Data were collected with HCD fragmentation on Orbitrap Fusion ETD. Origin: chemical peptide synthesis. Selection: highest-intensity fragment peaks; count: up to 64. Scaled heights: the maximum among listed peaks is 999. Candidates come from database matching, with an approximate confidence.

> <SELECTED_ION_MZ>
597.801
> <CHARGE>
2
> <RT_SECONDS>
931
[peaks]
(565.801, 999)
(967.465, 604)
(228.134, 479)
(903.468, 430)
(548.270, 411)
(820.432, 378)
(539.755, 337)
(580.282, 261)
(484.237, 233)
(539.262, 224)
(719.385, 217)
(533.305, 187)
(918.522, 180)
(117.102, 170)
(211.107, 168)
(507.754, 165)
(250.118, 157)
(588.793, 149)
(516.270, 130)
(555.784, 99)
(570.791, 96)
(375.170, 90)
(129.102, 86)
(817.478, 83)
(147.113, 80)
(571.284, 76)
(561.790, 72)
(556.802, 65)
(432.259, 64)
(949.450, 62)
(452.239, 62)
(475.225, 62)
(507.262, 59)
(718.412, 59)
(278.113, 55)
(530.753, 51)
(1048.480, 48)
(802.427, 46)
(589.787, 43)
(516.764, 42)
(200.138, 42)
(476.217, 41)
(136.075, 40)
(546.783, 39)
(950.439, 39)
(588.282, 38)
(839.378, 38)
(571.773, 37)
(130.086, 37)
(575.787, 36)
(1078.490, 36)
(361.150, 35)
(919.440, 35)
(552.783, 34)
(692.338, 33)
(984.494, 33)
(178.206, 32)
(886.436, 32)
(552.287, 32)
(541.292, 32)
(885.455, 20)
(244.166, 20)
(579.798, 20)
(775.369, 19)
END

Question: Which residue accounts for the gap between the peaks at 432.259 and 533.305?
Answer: The separation is 101.046, consistent with threonine (T) at residue mass 101.048.

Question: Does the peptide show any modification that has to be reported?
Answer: Yes, it is modified: oxidation on M3.

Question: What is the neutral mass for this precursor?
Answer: In daltons, 1193.587, from (m/z − 1.00728) × 2.

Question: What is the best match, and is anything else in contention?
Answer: VQM[+15.9949]TWTREK (prob. 99%)

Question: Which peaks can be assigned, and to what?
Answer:
147.113	y1
432.259	y3
533.305	y4
719.385	y5
820.432	y6
967.465	y7
484.237	y7(2+)
548.270	y8(2+)
228.134	b2
375.170	b3
476.217	b4
919.440	b7
1048.480	b8
129.102	y1-H2O
130.086	y1-NH3
802.427	y6-H2O
903.468	y7-CH4SO
949.450	y7-H2O
950.439	y7-NH3
452.239	y7-CH4SO(2+)
1078.490	y8-NH3
516.270	y8-CH4SO(2+)
539.262	y8-H2O(2+)
539.755	y8-NH3(2+)
211.107	b2-NH3
984.494	b8-CH4SO
200.138	a2
565.801	p-CH4SO(2+)
588.793	p-H2O(2+)
516.764	y8-CH4SO(2+) M+1